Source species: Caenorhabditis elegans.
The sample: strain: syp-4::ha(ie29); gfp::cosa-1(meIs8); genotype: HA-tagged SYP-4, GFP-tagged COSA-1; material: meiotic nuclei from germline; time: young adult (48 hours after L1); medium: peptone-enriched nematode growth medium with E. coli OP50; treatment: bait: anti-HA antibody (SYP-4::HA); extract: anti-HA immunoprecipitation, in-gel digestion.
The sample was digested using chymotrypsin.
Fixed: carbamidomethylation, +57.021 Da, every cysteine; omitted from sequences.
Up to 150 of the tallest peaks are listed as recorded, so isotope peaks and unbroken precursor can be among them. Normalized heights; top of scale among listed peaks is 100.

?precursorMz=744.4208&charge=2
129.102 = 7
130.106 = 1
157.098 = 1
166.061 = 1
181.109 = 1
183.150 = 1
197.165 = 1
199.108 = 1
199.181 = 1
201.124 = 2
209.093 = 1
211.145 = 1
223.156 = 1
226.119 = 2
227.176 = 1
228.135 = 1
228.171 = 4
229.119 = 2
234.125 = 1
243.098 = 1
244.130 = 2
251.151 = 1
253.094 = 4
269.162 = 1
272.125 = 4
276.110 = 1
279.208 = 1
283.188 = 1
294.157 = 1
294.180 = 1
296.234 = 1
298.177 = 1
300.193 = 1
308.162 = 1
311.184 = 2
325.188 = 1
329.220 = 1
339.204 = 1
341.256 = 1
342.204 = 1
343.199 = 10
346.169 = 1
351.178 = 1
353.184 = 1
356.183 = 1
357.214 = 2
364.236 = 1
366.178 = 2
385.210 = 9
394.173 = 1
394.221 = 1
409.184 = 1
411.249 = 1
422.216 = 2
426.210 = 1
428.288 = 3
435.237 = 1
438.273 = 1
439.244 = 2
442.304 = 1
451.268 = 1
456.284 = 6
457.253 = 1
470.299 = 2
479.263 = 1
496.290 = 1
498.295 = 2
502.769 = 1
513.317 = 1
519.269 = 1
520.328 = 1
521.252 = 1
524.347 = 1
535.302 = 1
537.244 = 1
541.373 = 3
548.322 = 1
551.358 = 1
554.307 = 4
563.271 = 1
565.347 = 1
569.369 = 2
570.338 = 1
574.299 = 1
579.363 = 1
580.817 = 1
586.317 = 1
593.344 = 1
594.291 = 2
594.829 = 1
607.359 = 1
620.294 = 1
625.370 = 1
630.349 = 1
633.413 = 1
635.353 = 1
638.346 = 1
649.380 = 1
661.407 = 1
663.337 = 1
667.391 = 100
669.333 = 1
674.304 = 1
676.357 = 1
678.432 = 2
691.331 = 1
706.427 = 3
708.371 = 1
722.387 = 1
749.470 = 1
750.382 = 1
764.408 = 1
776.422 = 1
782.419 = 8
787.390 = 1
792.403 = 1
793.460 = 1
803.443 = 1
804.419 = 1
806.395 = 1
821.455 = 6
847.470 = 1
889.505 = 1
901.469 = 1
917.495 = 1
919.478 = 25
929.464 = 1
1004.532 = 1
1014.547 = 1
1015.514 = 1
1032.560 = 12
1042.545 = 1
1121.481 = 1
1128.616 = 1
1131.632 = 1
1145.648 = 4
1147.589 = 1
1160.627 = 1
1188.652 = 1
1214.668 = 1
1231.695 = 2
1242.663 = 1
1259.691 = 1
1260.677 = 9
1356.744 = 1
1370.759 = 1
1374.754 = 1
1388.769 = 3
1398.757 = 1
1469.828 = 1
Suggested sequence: VKDIIHDPGRGAPL
Confidence in the match: near certain
Alternatives: none
PTMs: none
Calculated monoisotopic mass: 1486.8256 Da
Precursor error: +1.0 ppm
Source protein: Large ribosomal subunit protein uL2 (rpl-8, Q9XVF7)
Protein positions: 45-58
What each peak is: 300.193 -> y3 +APL; 357.214 -> y4 +G; 513.317 -> y5 +R; 570.338 -> y6 +G; 667.391 -> y7 +P; 782.419 -> y8 +D; 919.478 -> y9 +H; 1032.560 -> y10 +I; 1145.648 -> y11 +I; 1260.677 -> y12 +D; 1388.769 -> y13 +K; 228.171 -> b2 +VK; 343.199 -> b3 +D; 456.284 -> b4 +I; 569.369 -> b5 +I; 706.427 -> b6 +H; 821.455 -> b7 +D; 1131.632 -> b10 +PGR; 1188.652 -> b11 +G; 594.829 -> b11(2+); 1259.691 -> b12 +A; 630.349 -> b12(2+); 1356.744 -> b13 +P; 339.204 -> y4-H2O; 496.290 -> y5-NH3; 764.408 -> y8-H2O; 1014.547 -> y10-H2O; 1128.616 -> y11-NH3; 1370.759 -> y13-H2O; 211.145 -> b2-NH3; 325.188 -> b3-H2O; 438.273 -> b4-H2O; 551.358 -> b5-H2O; 803.443 -> b7-H2O; 479.263 -> b9-H2O(2+); 586.317 -> b11-NH3(2+); 1242.663 -> b12-NH3; 428.288 -> a4; 541.373 -> a5; 678.432 -> a6; 793.460 -> a7; 1231.695 -> a12; 199.181 -> internal II-CO; 201.124 -> internal DI-CO; 223.156 -> internal IH-CO; 226.119 -> internal GAP; 227.176 -> internal II; 229.119 -> internal DI; 244.130 -> internal KD; 251.151 -> internal IH; 253.094 -> internal HD; 311.184 -> internal PGR; 342.204 -> internal DII; 364.236 -> internal IIH; 366.178 -> internal IHD; 426.210 -> internal DPGR; 439.244 -> internal PGRGA; 470.299 -> internal KDII